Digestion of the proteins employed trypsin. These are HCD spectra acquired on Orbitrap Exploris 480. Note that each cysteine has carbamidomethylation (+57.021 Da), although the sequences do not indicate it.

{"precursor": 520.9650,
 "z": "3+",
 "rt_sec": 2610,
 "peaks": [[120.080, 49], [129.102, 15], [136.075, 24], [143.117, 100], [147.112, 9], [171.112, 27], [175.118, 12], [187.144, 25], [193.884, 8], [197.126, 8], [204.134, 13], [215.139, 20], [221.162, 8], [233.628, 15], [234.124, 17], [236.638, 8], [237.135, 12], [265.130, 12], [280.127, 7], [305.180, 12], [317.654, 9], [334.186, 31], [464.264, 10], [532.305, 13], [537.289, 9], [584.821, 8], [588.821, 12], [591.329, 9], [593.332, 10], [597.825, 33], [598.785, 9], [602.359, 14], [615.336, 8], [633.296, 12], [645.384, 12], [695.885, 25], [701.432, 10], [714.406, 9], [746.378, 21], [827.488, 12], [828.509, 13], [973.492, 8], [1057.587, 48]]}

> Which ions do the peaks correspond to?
{"y1": 147.112, "y2": 204.134, "y3": 305.180, "y5": 532.305, "y6": 645.384, "y10": 1057.587, "y11^2": 597.825, "y13^2": 695.885, "b2": 171.112, "y1-18": 129.102, "y11-18^2": 588.821, "a2": 143.117, "LT-28 internal": 187.144, "VP internal": 197.126, "LT internal": 215.139, "VH internal": 237.135, "PVH internal": 334.186, "PVHPSD internal": 633.296}

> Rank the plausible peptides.
AVPVHPSDILNLTGK
Reliability: confident

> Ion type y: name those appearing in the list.
y1, y2, y3, y5, y6, y10, y11 and y13.

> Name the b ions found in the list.
b2.